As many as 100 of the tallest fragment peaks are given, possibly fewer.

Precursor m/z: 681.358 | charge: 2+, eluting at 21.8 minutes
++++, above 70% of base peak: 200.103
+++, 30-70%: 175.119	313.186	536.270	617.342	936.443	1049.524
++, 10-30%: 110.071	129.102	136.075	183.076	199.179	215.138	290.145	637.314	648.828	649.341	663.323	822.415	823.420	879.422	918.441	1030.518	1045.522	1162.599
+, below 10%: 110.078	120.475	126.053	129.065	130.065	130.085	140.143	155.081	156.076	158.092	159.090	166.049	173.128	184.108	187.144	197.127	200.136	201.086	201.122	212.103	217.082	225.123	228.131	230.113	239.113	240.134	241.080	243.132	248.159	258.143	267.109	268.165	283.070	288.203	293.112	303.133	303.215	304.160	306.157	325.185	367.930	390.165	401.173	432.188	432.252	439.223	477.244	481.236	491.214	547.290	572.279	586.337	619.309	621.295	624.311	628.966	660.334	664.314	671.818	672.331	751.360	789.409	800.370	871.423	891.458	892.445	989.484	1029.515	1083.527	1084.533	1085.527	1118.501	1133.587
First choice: AQILGGANTPYEK [99%]
Chemical formula: C60H96N16O20; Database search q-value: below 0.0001; Taxon: Mus musculus
Interpreted peaks: 129.065 (int GA), 129.102 (y1-18), 130.085 (y1-17), 136.075 (Y immonium), 183.076 (b2-17), 200.103 (b2), 258.143 (y2-18), 293.112 (int YE), 313.186 (b3), 390.165 (int PYE), 439.223 (y3), 491.214 (int TPYE), 536.270 (y4), 619.309 (y5-18), 637.314 (y5), 751.360 (y6), 879.422 (y8), 918.441 (y9-18), 936.443 (y9), 1049.524 (y10), 1162.599 (y11)

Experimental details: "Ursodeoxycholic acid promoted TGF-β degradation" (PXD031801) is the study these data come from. The biological material was derived from Mus musculus. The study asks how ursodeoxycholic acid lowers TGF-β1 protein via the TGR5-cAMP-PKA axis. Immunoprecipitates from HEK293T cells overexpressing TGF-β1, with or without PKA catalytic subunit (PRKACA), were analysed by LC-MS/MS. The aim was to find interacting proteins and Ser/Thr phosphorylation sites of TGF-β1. Protein digestion was performed with trypsin. Acquisition details: instrument Orbitrap Fusion Lumos, fragmentation HCD.